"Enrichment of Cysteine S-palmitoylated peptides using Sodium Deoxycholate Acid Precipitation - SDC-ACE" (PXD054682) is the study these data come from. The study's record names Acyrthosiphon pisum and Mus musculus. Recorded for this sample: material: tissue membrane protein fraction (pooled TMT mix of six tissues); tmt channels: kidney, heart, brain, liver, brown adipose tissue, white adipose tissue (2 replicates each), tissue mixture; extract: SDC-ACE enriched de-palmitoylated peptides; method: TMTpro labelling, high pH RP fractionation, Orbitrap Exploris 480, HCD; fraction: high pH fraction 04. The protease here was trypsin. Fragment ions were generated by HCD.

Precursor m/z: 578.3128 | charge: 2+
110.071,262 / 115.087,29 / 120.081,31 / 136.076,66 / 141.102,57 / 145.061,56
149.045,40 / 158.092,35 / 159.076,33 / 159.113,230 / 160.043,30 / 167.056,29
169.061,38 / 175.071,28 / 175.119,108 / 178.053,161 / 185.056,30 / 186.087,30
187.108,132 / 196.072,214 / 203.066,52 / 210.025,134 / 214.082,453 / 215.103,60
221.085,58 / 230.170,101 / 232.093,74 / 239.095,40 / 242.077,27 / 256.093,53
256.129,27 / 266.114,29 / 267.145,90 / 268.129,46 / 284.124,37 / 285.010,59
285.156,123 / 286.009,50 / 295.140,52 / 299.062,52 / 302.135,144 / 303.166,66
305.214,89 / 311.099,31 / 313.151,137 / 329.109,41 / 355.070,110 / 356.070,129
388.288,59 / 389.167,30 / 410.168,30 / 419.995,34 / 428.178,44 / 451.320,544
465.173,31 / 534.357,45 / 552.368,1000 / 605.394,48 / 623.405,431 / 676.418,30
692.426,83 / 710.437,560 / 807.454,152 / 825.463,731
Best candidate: GSSVDSATK(tmtpro)
Posterior probability: 99%
PTMs: a TMTpro tag on K9
Precursor mass error: +0.6 ppm
Share of listed intensity explained: 66%
Bond coverage: 7 of 8
Protein match: Ankyrin-2 (Ank2, Q8C8R3)
Residues: 87-95
Taxon: Mus musculus
Measured neutral mass: 1154.611 Da
Order taken from the database: G1-S2
Fragment matches: 145.061 is b2, 159.076 is internal SA, 159.113 is internal SV-CO, 175.071 is internal SS, 185.056 is internal DS-H2O, 187.108 is internal SV, 203.066 is internal DS, 214.082 is b3-H2O, 215.103 is internal VD, 232.093 is b3, 284.124 is internal SVD-H2O, 302.135 is internal SVD, 305.214 is tag ion, 313.151 is b4-H2O, 389.167 is internal SSVD, 428.178 is b5-H2O, 451.320 is y1, 534.357 is y2-H2O, 552.368 is y2, 605.394 is y3-H2O, 623.405 is y3, 692.426 is y4-H2O, 710.437 is y4, 807.454 is y5-H2O, 825.463 is y5